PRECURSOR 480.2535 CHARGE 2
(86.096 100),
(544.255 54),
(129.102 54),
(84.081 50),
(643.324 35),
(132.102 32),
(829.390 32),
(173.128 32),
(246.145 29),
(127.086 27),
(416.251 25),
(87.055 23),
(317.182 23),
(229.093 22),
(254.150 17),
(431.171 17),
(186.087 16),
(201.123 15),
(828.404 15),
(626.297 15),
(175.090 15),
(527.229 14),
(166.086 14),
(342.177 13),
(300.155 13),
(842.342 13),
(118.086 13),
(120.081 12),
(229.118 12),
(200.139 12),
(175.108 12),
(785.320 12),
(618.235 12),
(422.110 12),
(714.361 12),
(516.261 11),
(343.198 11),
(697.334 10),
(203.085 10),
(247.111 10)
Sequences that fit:
* AMNNIVANL	very high
Modified residues: none
Elemental formula: C40H70N12O13S
Precursor mass error: +1.9 ppm
Matched intensity: 59%
Bond coverage: 6 of 8
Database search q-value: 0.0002
From protein: Tubulin epsilon chain (TUBE1, Q9UJT0)
Protein's organism: Homo sapiens
Annotated peaks:
(86.096 100) imm. L/I,
(544.255 54) b5,
(129.102 54) n/a,
(84.081 50) n/a,
(643.324 35) b6,
(132.102 32) y1,
(829.390 32) n/a,
(173.128 32) n/a,
(246.145 29) y2,
(127.086 27) n/a,
(416.251 25) y4,
(87.055 23) imm. N,
(317.182 23) y3,
(229.093 22) int. NN,
(254.150 17) n/a,
(431.171 17) b4,
(186.087 16) int. AN,
(201.123 15) n/a,
(828.404 15) b8,
(626.297 15) b6-NH3,
(175.090 15) a2,
(527.229 14) b5-NH3,
(166.086 14) n/a,
(342.177 13) int. NNI,
(300.155 13) y3-NH3,
(842.342 13) n/a,
(118.086 13) n/a,
(120.081 12) n/a,
(229.118 12) y2-NH3,
(200.139 12) n/a,
(175.108 12) n/a,
(785.320 12) n/a,
(618.235 12) n/a,
(422.110 12) n/a,
(714.361 12) b7,
(516.261 11) a5,
(343.198 11) n/a,
(697.334 10) b7-NH3,
(203.085 10) b2,
(247.111 10) n/a

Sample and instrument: Material from Homo sapiens was analysed. Experimental condition: run type: fraction series; strain: SK-N-MC expressing HLA-A*02:01; material: cells; health: Ewing sarcoma; treatment: interferon gamma; dose: 100 IU/mL; time: 24 h; extract: HLA class I peptides (bb7.2 immunoprecipitation); fraction: 3. Sample preparation did not include digestion with a protease. Measured on Orbitrap Fusion (HCD).